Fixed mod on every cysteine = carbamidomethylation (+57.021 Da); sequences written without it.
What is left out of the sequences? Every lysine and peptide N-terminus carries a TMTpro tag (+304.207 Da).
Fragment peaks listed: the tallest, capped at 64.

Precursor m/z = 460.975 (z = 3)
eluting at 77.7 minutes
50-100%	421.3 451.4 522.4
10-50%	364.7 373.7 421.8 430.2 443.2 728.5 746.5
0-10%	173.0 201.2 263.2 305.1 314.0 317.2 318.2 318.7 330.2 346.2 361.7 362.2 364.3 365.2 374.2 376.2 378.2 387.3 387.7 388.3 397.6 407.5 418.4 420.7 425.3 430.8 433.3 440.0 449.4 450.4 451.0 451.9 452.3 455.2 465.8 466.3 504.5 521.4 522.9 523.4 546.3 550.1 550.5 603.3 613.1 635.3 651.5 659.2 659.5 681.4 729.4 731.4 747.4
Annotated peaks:
318.2	y3++
361.7	y4++
362.2	b1
364.7	b5-H2O++
373.7	b5++
418.4	y5++
421.3	b6-H2O++
430.2	b6++
451.4	y1
465.8	b7++ or y6-H2O++
522.4	y2
546.3	b3
659.5	b4
728.5	b5-H2O
729.4	b5-H2O isotope
746.5	b5
747.4	b5 isotope
Match: GALLSLAK 99%
Mods: only the fixed ones; Formula: C51[13C]14H115N11[15N]4O16; Protein match: Putative DNA-binding protein (KY5_4436, A0A291QD93); Protein positions: 76-83; Organism: Streptomyces formicae; Stretches of unproven order: A2-L3

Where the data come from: The sample originates from Streptomyces formicae. Sample details: material: whole-cell biomass; medium: SFM agar; time: 5 days growth. Enzyme: trypsin. Mass spectrometer: Orbitrap Eclipse. Fragmentation method: CID. Expect fragment mass errors of up to 0.5 m/z.